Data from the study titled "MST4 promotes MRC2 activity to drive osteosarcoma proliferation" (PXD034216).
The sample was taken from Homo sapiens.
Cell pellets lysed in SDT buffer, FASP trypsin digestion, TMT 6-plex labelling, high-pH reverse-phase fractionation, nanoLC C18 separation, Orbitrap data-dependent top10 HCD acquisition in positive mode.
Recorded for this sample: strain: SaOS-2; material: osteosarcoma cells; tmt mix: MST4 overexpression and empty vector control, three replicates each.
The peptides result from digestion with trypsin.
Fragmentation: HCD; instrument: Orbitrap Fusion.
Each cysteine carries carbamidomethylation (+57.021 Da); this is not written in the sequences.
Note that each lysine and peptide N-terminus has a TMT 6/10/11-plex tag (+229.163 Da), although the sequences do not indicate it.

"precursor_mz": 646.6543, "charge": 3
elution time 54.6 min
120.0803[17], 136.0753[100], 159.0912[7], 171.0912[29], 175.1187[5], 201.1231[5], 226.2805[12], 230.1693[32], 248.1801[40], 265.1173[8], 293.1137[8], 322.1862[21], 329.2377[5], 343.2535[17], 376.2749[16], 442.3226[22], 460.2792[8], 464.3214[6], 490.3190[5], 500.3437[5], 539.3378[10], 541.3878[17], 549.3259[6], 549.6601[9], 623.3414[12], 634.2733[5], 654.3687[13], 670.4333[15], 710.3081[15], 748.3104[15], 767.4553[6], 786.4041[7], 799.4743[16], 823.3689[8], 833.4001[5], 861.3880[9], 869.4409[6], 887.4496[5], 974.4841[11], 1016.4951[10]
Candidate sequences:
1) VMYYTEVIGSEDFR (very strong)
Modified residues: only the fixed ones
Elemental formula: C85[13C]4H133N18[15N]O27S
Matched intensity: 43%
Bond coverage: 9 of 13
Protein: SEC14-like protein 1 (SEC14L1, Q92503)
Protein positions: 668-681
Organism: Homo sapiens
Residues the ladder does not order: V7-I8, G9-D12
Assigned peaks: Imm-F = 120.0803 | Imm-Y = 136.0753 | y1 = 175.1187 | cleaved tag = 230.1693 | y2 = 322.1862 | b1 = 329.2377 | b2 = 460.2792 | b3 = 623.3414 | y6 = 710.3081 | b4 = 786.4041 | b5-18 = 869.4409 | b5 = 887.4496 | b6 = 1016.4951